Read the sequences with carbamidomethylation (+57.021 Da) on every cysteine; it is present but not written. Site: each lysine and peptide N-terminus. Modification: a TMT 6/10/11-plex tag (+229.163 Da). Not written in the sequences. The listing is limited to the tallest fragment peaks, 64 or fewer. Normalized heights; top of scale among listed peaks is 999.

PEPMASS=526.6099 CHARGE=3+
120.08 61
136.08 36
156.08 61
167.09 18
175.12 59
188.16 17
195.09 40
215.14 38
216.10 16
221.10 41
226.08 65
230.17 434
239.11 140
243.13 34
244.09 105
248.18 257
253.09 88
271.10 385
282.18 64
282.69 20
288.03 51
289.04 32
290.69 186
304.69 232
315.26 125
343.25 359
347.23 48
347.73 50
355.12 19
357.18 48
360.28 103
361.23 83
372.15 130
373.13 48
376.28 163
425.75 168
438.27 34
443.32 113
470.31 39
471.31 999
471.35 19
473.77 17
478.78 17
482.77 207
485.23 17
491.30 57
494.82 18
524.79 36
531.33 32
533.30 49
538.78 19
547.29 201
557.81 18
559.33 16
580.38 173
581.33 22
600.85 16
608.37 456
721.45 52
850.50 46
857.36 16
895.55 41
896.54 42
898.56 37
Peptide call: LQHLENELTHD - firm
Mods: only the fixed ones | Explained intensity: 74% | Cleavages seen: 9 of 10 | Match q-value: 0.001 | Source protein: Alpha-1-antitrypsin (SERPINA1, P01009) | Position in protein: 284-294 | Measured neutral mass: 1576.808 Da | Specificity: one end was not made by the enzyme | Order not fixed by the main ion series: H10-D11
Peak identities:
471.31	b(2)
608.37	b(3)
230.17	cleaved tag
271.10	y(2)
343.25	b(1)
304.69	b(3)^2
482.77	b(6)^2
547.29	b(7)^2
580.38	a(3)
425.75	b(5)^2
239.11	internal-TH
372.15	y(3)
315.26	a(1)
443.32	a(2)
244.09	internal-EN
253.09	y(2)-H2O
361.23	b(4)^2
226.08	internal-EN-H2O
721.45	b(4)
373.13	internal-ENE
357.18	internal-LEN
850.50	b(5)
221.10	internal-TH-H2O
215.14	internal-LT
243.13	internal-LE
538.78	b(7)-NH3^2
355.12	internal-ENE-H2O
485.23	y(4)
473.77	b(6)-H2O^2
216.10	internal-EN-CO
857.36	y(7)

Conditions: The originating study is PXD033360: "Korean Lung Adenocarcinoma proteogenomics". Derived from Homo sapiens. Sample conditions: material: lung tissue; clinical group: never-smoker lung adenocarcinoma without EGFR or ALK alteration; extract: tryptic peptides, high-pH reversed-phase fraction, global proteome; fraction: 24. The digestion used trypsin. The measurements used Q Exactive as the mass spectrometer and HCD for fragmentation.